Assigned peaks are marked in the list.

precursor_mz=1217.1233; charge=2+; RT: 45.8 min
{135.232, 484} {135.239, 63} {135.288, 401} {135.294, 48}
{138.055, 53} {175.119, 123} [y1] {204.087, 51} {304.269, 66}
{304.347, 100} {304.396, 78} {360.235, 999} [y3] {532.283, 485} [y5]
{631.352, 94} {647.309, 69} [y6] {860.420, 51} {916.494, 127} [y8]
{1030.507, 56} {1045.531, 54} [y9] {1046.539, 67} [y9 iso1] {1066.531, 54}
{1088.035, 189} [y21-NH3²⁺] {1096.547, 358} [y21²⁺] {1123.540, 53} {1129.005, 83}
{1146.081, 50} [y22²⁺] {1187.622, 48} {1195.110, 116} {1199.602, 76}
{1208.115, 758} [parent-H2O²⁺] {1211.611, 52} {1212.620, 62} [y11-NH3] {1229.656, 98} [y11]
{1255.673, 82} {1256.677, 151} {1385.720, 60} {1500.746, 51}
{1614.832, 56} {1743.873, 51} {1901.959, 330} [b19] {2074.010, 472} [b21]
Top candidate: AAVPSGASTGIYEALELRDGDKGR [90%]
Monoisotopic mass: 2432.2296 Da
Bond coverage: 9 of 23
Source protein: Beta-enolase (ENO3, P13929)
Protein positions: 33-56
Protein's organism: Homo sapiens
Precursor neutral mass: 2432.232 Da
Order not shown by the fragments: P4-E13, A14-L15, L17-R18, G20-D21, K22-G23

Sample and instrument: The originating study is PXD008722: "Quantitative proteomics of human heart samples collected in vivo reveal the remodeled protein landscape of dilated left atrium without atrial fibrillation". Species: Homo sapiens. Conditions of this sample: material: right atrium biopsy; clinical group: mitral valve regurgitation; fraction: 3. enzyme=trypsin. The mass spectrometer used was Q Exactive, with HCD as the fragmentation method.